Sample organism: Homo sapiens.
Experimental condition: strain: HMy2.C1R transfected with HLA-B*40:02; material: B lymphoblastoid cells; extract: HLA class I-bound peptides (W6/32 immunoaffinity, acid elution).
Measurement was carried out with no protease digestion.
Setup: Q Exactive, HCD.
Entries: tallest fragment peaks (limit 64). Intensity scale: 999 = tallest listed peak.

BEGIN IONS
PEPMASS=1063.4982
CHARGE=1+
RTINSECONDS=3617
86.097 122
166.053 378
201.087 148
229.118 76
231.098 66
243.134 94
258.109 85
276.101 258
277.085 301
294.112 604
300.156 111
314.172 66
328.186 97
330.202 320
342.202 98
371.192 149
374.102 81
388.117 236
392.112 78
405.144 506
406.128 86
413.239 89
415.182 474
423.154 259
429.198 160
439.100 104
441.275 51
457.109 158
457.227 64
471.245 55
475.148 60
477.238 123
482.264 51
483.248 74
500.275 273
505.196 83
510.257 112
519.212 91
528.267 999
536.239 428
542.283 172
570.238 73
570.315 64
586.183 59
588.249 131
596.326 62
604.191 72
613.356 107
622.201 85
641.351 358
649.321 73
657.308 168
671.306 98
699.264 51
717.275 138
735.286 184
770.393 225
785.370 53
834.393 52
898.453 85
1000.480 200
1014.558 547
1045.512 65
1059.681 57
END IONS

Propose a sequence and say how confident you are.
  AEVDIIEQM(ox), near certain, 99%

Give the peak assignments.
m/z 166.053: y1+
m/z 294.112: y2+
m/z 423.154: y3+
m/z 536.239: y4+
m/z 649.321: y5+
m/z 201.087: b2+
m/z 300.156: b3+
m/z 415.182: b4+
m/z 528.267: b5+
m/z 641.351: b6+
m/z 770.393: b7+
m/z 898.453: b8+
m/z 276.101: y2-H2O+
m/z 405.144: y3-H2O+
m/z 519.212: y4-NH3+
m/z 510.257: b5-H2O+
m/z 500.275: a5+
m/z 613.356: a6+
m/z 229.118: internal-EV
m/z 243.134: internal-IE
m/z 258.109: internal-EQ
m/z 328.186: internal-VDI
m/z 342.202: internal-DII
m/z 371.192: internal-IEQ
m/z 457.227: internal-EVDI
m/z 471.245: internal-DIIE
m/z 86.097: immonium L/I
Likely also present: TEIEDM(ox)PTL (1+, m/z 1064.48): b2+ 231.098, y3+ 330.202, y4+ 477.238, b5+ 588.249, b6+ 735.286, y7+ 834.393